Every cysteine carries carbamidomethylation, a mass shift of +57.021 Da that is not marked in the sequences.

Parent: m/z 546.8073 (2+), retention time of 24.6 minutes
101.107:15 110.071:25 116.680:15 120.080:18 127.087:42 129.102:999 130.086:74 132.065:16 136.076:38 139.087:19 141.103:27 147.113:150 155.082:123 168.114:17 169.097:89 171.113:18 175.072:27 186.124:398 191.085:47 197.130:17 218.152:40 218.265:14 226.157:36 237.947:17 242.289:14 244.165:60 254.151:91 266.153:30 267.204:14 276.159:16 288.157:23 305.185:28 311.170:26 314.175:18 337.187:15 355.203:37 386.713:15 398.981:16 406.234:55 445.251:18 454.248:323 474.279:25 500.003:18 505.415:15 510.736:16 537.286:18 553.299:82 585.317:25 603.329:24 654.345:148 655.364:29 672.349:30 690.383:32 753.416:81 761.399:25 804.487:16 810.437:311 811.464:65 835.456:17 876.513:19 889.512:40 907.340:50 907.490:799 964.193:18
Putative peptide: GKPGVTFTSAK
ID confidence: 0.99
Monoisotopic mass: 1091.5975 Da | Precursor neutral mass: 1091.600 Da | Order taken from the database: G1-K2
Explained peaks: 147.113 (y1 +K), 218.152 (y2 +A), 305.185 (y3 +S), 406.234 (y4 +T), 553.299 (y5 +F), 654.345 (y6 +T), 753.416 (y7 +V), 810.437 (y8 +G), 907.490 (y9 +P), 454.248 (y9++), 186.124 (b2 +GK), 129.102 (y1-H2O), 130.086 (y1-NH3), 288.157 (y3-NH3), 168.114 (b2-H2O), 169.097 (b2-NH3), 266.153 (b3-NH3), 127.087 (int(PG-CO)), 155.082 (int(PG)), 226.157 (int(KP)), 254.151 (int(PGV)), 101.107 (imm. K), 120.080 (imm. F)

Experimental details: Species sampled: Homo sapiens. Fragmentation was carried out by HCD.